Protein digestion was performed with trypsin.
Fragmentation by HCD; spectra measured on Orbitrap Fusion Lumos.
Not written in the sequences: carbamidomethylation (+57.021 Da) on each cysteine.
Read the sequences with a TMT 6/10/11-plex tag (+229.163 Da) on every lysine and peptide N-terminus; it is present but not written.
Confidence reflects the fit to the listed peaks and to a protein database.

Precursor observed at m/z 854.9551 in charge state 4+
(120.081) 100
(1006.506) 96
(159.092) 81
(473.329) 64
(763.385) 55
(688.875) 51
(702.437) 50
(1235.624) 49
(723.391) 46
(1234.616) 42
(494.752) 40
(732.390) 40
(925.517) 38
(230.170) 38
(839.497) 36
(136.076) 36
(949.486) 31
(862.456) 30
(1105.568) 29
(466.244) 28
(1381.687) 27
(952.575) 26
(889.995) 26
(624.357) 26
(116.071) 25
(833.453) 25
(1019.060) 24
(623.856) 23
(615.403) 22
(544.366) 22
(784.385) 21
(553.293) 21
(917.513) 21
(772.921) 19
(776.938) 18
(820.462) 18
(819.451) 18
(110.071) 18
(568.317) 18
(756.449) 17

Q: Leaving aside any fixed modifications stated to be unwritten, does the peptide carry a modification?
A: No modification to report.

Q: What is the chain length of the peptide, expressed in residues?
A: 28 residues.

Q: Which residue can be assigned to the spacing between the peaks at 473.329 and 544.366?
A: Observed difference: 71.037. Matching residue: alanine (A). Residue mass: 71.037.

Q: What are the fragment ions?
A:
473.329,y2 +PK
544.366,y3 +A
615.403,y4 +A
702.437,y5 +S
839.497,y6 +H
952.575,y7 +L
833.453,y14^2
889.995,y15^2 +L
925.517,y16^2 +A
763.385,b5
862.456,b6 +V
949.486,b7 +S
1006.506,b8 +G
1105.568,b9 +V
1234.616,b10 +E
1381.687,b11 +F
110.071,immonium H
120.081,immonium F
159.092,immonium W
230.170,cleaved tag
1235.624,b10 iso1

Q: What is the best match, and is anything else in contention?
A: MISSDVSGVEFWALNTDAQALLHSAAPK
Probability correct: 99%
Also possible: none

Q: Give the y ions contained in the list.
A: y2, y3, y4, y5, y6, y7, y14, y15 and y16.

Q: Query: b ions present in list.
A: b5, b6, b7, b8, b9, b10 and b11.

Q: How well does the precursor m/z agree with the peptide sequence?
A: A theoretical m/z of 854.9536 puts the error at +1.8 ppm.